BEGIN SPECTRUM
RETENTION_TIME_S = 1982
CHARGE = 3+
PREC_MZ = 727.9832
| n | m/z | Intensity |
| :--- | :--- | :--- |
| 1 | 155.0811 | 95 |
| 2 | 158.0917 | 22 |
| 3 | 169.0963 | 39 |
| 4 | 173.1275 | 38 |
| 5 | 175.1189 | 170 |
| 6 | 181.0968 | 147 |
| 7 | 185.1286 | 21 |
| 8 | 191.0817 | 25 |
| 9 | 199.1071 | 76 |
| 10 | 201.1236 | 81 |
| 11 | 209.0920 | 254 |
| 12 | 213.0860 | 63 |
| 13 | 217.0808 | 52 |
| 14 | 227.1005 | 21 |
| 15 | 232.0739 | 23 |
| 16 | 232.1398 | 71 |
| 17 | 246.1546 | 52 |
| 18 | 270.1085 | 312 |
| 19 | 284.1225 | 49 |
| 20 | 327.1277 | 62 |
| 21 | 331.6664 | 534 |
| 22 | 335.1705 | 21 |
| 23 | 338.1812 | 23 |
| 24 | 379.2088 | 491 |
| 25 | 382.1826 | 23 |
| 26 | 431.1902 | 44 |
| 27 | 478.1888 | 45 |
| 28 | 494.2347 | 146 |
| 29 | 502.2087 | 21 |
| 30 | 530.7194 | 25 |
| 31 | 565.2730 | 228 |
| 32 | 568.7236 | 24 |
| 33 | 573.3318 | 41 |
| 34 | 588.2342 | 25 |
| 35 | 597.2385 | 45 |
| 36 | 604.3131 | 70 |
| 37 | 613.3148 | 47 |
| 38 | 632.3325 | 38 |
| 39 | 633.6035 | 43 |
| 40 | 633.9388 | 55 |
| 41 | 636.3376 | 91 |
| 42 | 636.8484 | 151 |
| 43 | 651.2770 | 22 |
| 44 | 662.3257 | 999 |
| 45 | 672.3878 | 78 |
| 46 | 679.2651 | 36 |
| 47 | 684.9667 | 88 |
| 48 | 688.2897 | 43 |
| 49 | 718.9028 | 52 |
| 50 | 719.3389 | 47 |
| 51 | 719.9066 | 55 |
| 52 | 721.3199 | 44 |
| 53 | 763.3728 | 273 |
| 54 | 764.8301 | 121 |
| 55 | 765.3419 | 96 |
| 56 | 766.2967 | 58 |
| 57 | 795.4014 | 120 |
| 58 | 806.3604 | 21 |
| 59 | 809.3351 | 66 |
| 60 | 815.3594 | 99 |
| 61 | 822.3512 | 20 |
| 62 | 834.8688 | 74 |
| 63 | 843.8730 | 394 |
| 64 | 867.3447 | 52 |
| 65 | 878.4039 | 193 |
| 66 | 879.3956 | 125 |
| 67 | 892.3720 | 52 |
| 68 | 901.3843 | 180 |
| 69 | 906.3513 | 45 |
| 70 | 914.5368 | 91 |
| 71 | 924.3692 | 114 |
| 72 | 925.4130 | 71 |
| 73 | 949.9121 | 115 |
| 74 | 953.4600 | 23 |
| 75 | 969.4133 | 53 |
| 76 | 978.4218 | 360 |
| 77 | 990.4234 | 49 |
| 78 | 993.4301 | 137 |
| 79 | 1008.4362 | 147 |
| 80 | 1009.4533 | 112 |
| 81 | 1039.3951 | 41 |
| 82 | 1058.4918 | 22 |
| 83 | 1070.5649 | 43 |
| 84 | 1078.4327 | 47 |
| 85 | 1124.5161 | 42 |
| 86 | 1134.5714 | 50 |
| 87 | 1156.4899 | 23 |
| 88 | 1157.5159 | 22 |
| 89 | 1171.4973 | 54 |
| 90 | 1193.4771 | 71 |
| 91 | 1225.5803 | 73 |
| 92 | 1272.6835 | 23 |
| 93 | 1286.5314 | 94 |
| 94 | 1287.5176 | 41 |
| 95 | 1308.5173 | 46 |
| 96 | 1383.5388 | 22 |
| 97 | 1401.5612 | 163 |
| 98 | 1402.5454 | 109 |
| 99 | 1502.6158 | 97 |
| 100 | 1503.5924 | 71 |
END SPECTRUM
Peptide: EPGPDGTSREYDDTPADFGR
Posterior probability: 99%
Formula: C91H132N26O37 | Mass error: +1.4 ppm | Share of listed intensity explained: 70% | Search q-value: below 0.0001 | Protein match: Transcription termination/antitermination protein NusA (nusA, Q0RDS2) | Order taken from the database: R9-E10
Fragment matches: 175.1189: y1 | 232.1398: y2 | 379.2088: y3 | 494.2347: y4 | 565.2730: y5 | 662.3257: y6 | 331.6664: y6^2 | 763.3728: y7 | 878.4039: y8 | 993.4301: y9 | 1156.4899: y10 | 721.3199: y12^2 | 764.8301: y13^2 | 815.3594: y14^2 | 843.8730: y15^2 | 901.3843: y16^2 | 949.9121: y17^2 | 978.4218: y18^2 | 684.9667: y19^3 | 227.1005: b2 | 284.1225: b3 | 809.3351: b15^2 | 158.0917: y1-17 | 431.1902: y8-17^2 | 806.3604: y14-18^2 | 834.8688: y15-18^2 | 892.3720: y16-18^2 | 969.4133: y18-18^2 | 209.0920: b2-18 | 478.1888: b5-18 | 879.3956: b9-18 | 1008.4362: b10-18 | 1171.4973: b11-18 | 1286.5314: b12-18 | 1287.5176: b12-17 | 1401.5612: b13-18 | 1402.5454: b13-17 | 1503.5924: b14-17 | 199.1071: a2 | 155.0811: int(PG) | 169.0963: int(PA) | 213.0860: int(PD) | 217.0808: int(DT) | 270.1085: int(GPD) | 327.1277: int(GPDG)

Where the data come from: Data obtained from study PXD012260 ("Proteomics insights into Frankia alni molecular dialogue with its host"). Sample source (organism): Frankia alni ACN14a. Conditions of this sample: strain: ACN14a. The sample was digested using trypsin. Acquisition instrument: Q Exactive.